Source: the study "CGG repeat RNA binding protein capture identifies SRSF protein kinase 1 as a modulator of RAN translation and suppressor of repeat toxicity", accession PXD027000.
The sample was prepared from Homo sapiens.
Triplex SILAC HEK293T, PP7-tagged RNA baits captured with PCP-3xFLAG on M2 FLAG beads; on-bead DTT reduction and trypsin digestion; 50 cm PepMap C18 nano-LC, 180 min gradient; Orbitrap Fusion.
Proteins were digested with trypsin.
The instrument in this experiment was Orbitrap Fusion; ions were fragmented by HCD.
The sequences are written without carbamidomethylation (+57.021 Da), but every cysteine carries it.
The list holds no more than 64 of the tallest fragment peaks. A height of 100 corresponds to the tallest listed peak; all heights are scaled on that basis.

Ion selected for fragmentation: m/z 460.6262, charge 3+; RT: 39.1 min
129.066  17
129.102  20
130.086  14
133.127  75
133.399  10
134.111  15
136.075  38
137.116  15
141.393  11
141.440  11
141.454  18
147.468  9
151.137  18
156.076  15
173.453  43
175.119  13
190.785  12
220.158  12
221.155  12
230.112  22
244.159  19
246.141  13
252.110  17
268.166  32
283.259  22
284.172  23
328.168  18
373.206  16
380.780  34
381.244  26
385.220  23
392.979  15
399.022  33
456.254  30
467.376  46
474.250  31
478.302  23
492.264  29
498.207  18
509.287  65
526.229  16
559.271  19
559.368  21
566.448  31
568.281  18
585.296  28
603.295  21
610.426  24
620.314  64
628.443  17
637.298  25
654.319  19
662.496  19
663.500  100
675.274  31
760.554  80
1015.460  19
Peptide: K[+4.0251]EETQPPVALK[+4.0251]K[+4.0251] - 99%
Calculated mass: 1378.8573 Da
Mass error: -0.4 ppm
Bonds covered: 7 of 11
From protein: SERPINE1 mRNA-binding protein 1 (SERBP1, Q8NC51)
Taxon: Homo sapiens
Order taken from the database: K1-T4, A9-L10
Ions assigned:
151.137 y1
283.259 y2
467.376 y4
566.448 y5
663.500 y6
760.554 y7
380.780 y7^2+
492.264 b4
620.314 b5
133.127 y1-H2O
134.111 y1-NH3
244.159 b2-H2O
373.206 b3-H2O
474.250 b4-H2O
603.295 b5-NH3
268.166 internal-PVA
478.302 internal-PPVAL
610.426 internal-PPVALK[+4.0251]